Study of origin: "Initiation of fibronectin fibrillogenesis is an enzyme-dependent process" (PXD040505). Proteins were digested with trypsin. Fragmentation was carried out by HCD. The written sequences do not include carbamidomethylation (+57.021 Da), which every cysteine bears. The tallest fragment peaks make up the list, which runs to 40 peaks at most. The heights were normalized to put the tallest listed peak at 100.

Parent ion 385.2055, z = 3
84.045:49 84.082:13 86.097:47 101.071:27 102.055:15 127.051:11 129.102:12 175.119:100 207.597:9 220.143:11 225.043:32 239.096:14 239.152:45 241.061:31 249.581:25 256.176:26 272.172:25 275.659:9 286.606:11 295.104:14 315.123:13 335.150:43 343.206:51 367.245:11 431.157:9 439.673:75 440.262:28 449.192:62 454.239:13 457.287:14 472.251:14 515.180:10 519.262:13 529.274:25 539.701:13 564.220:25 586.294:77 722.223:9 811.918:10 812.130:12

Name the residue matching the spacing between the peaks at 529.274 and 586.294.
The gap is 57.020, which matches glycine (G), residue mass 57.021.

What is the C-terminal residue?
Arginine, i.e. R.

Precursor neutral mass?
The calculation (m/z − 1.00728) × 3 returns 1152.595 Da.

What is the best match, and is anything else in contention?
- VRPSQGGEAPR [99%]

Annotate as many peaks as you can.
  175.12 y1
  586.29 y6
  343.21 y3
  84.05 imm. E-18
  239.15 b2-17
  440.26 b4
  101.07 imm. Q
  256.18 b2
  272.17 y2
  529.27 y5
  102.06 imm. E
  472.25 y4
  454.24 y4-18
  519.26 y10-17^2+
  275.66 b5-18^2+

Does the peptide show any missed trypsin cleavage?
No, none.